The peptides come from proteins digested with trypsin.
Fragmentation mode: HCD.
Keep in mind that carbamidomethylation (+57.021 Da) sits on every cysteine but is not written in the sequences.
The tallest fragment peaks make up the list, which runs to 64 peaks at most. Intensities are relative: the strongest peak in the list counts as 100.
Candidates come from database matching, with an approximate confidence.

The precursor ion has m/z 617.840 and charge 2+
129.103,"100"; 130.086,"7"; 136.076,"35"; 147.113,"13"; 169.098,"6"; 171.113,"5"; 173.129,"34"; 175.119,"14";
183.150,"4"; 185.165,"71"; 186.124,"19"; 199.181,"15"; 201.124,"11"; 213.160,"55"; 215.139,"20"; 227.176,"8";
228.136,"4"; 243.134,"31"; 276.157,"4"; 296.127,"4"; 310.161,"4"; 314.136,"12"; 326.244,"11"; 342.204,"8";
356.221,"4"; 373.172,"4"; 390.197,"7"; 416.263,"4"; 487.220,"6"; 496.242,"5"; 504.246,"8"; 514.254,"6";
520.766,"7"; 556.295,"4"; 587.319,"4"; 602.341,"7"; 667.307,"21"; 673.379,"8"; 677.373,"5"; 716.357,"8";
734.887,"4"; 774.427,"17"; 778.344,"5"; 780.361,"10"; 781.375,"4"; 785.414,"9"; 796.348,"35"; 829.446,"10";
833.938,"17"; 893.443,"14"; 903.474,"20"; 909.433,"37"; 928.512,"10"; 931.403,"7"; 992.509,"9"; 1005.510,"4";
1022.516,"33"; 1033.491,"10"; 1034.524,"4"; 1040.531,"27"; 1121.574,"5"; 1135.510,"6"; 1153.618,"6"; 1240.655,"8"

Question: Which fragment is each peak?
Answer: 129.10 y(1)-H2O | 130.09 y(1)-NH3 | 136.08 imm Y | 147.11 y(1) | 185.17 a(2) | 213.16 b(2) | 276.16 y(2) | 326.24 b(3) | 356.22 internal-ILE | 373.17 y(3)-NH3 | 390.20 y(3) | 487.22 y(4)-NH3 | 504.25 y(4) | 667.31 y(5) | 778.34 y(6)-H2O | 796.35 y(6) | 909.43 y(7) | 1022.52 y(8) | 1121.57 y(9)

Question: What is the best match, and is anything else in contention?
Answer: LVILEYNNEK
Chance of being right: 0.99
Probably mixed in: GKPTDLSIHETAWGLAR [z=3] - 175.12 y(1) | 186.12 b(2) | 416.26 y(4) | 602.34 y(5) | 673.38 y(6) | 774.43 y(7) | 903.47 y(8) | 1040.53 y(9) | 1153.62 y(10)